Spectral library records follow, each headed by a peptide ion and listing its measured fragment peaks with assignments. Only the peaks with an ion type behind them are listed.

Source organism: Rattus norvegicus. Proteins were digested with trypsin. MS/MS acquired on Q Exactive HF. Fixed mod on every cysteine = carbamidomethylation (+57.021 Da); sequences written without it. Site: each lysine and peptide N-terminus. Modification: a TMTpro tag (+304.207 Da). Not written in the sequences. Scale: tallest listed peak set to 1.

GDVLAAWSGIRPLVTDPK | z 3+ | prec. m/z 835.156
159.092 = 0.02 imm W
305.214 = 0.03 tag ion
451.320 = 0.03 y1
477.263 = 0.08 b2
548.372 = 0.41 y2
576.331 = 0.04 b3
663.400 = 0.01 y3
689.415 = 0.06 b4
760.452 = 0.06 b5
764.446 = 0.02 y4
831.489 = 0.07 b6
1017.568 = 0.02 b7
1073.652 = 0.04 y7
1104.604 = 0.01 b8
1274.697 = 0.01 b10
1430.807 = 0.05 b11
1486.893 = 0.02 y11
1672.971 = 0.02 y12
1744.007 = 0.03 y13
1815.045 = 0.03 y14
1928.129 = 0.02 y15
1938.079 = 0.02 b16-H2O
1956.087 = 0.75 b16
2027.196 = 0.05 y16
2503.450 = 1.00 parent
Conf.: 99%